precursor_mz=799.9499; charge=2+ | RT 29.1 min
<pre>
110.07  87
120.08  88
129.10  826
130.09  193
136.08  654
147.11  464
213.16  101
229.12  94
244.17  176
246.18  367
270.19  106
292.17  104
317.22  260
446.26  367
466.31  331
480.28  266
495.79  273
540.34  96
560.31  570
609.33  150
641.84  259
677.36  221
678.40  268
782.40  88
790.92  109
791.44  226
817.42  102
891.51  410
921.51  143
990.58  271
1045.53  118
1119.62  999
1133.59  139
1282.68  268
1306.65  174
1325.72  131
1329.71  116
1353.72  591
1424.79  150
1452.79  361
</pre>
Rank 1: RIPVPDNVVEYAVK
Match probability: 0.99
Modifications: none
Error: +1.5 ppm
Share of listed intensity explained: 88%
Bond coverage: 9 of 13
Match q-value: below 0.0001
Taxon: Cellulophaga lytica
Observed mass: 1597.885 Da
Ion assignments: y1 = 147.11; y2 = 246.18; y3 = 317.22; y4 = 480.28; y5 = 609.33; y8 = 921.51; y10 = 1133.59; y12 = 1329.71; b2 = 270.19; b4 = 466.31; b6 = 678.40; b8 = 891.51; b8(2+) = 446.26; b9 = 990.58; b9(2+) = 495.79; b10 = 1119.62; b10(2+) = 560.31; b11 = 1282.68; b11(2+) = 641.84; b12 = 1353.72; b12(2+) = 677.36; b13 = 1452.79; y1-H2O = 129.10; y1-NH3 = 130.09; y13-H2O = 1424.79; a12 = 1325.72; p-NH3(2+) = 791.44; internal-VE = 229.12; imm Y = 136.08

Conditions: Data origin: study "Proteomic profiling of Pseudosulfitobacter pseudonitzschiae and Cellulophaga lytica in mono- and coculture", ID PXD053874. The study's record names Cellulophaga lytica and Pseudosulfitobacter pseudonitzschiae. Sample details: material: cells from agar colonies; medium: RMAR agar (1.2% agar). Proteolysis was carried out with trypsin. MS/MS on Orbitrap Exploris 480, fragmentation by HCD.